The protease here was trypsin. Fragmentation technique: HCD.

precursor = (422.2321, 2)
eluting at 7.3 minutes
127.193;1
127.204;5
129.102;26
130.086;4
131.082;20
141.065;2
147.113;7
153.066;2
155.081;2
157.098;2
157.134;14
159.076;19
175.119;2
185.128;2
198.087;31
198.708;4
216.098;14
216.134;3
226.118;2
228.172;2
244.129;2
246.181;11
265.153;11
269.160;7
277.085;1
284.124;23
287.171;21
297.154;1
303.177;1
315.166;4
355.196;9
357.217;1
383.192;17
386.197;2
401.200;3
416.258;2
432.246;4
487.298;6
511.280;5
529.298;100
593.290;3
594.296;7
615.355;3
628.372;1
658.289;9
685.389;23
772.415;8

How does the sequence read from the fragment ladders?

Precursor m/z = 422.2321, charge = 2+, neutral mass = 842.450 Da.

Take water plus a proton (19.018) as the start and read the y series from the C-terminus:
y1 147.113: +128.095 = K
y2 246.181: +99.068 = V
y 432.246: +186.065 = perhaps W, or A + D, or E + G (order unknown)
y 529.298: +97.052 = P
y 628.372: +99.074 = V
y 685.389: +57.017 = G
y 772.415: +87.026 = S
From the final y ion to the full peptide (MH+): 71.04 = A

Beginning at a proton (1.007), read the b ions from the N-terminus:
b2 159.076: +158.069 = perhaps A + S, or G + T (order unknown)
b3 216.098: +57.022 = G
b4 315.166: +99.068 = V

Reading, N- to C-terminus: ASGVP{186.065}VK (unresolved stretches are given as masses).

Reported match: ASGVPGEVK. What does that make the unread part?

186.065: GE, 186.064 by calculation
Its calculated mass is 842.450 Da, and the precursor gives 842.450.

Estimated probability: 0.99
Labelled peaks: 529.30 (y5), 198.09 (b3-18), 129.10 (y1-18), 284.12 (internal PGE), 685.39 (y7), 287.17 (a4), 131.08 (a2), 159.08 (b2), 383.19 (internal VPGE), 216.10 (b3), 246.18 (y2), 265.15 (y5(2+)), 772.42 (y8), 147.11 (y1), 315.17 (b4), 432.25 (y4), 130.09 (y1-17), 226.12 (internal SGV-18), 244.13 (internal SGV), 155.08 (internal PG), 157.10 (internal GV), 228.17 (y2-18), 141.07 (b2-18), 357.22 (y3-18), 297.15 (b4-18), 628.37 (y6)